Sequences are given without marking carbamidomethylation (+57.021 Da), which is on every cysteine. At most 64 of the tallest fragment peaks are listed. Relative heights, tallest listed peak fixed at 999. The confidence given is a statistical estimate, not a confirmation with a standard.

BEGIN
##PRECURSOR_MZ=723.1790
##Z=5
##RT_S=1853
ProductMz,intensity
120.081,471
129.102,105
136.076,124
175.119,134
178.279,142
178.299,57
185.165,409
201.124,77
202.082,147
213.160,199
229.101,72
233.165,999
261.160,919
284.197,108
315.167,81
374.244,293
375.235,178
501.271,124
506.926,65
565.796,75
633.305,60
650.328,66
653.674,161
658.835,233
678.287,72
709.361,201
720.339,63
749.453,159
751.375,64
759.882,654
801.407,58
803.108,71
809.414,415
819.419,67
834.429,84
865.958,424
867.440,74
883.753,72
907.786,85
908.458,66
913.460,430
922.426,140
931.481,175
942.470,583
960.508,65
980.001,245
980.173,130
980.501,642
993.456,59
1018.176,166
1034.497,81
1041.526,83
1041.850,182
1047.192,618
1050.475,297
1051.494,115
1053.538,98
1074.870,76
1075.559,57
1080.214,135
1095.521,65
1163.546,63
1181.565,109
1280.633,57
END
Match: IFLVSNLSPTRYDFPMLVTTWEHDLPAHRR
Assignment confidence: near certain, 99%
Modified residues: none
Calculated monoisotopic mass: 3610.8507 Da
Bonds covered: 19 of 29
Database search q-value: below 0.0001
From protein: Interferon-inducible GTPase 5 (Irgc, Q8C262)
Stretches of unproven order: I1-F2, P9-D13, H23-D24, L25-R29
Fragment assignments: imm F (120.081), imm Y (136.076), y(1) (175.119), int. LV-CO (185.165), int. LS (201.124), int. SN (202.082), int. LV (213.160), int. PM (229.101), a(2) (233.165), b(2) (261.160), int. SNL (315.167), b(3) (374.244), y(6)++ (375.235), y(8)++ (501.271), y(12)+++ (506.926), y(9)++ (565.796), int. PTRYD (633.305), y(10)-NH3++ (650.328), y(16)+++ (653.674), y(10)++ (658.835), y(11)++ (709.361), y(6) (749.453), y(12)-NH3++ (751.375), y(12)++ (759.882), y(13)++ (809.414), y(14)++ (865.958), b(15)-NH3++ (867.440), y(22)+++ (913.460), y(15)++ (931.481), y(23)+++ (942.470), y(16)++ (980.001), y(24)+++ (980.173), y(25)+++ (1018.176), y(26)+++ (1047.192), y(17)++ (1053.538), y(27)+++ (1080.214)

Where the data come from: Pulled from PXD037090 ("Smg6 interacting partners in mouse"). The sample analysed here came from Mus musculus. The sample: material: chromatoid body from testis; genotype: control (Smg6 floxed, Ngn3-Cre negative); extract: DDX4 immunoprecipitation (chromatoid body isolation). Proteolytic enzyme: trypsin. These are HCD spectra acquired on LTQ Orbitrap Elite.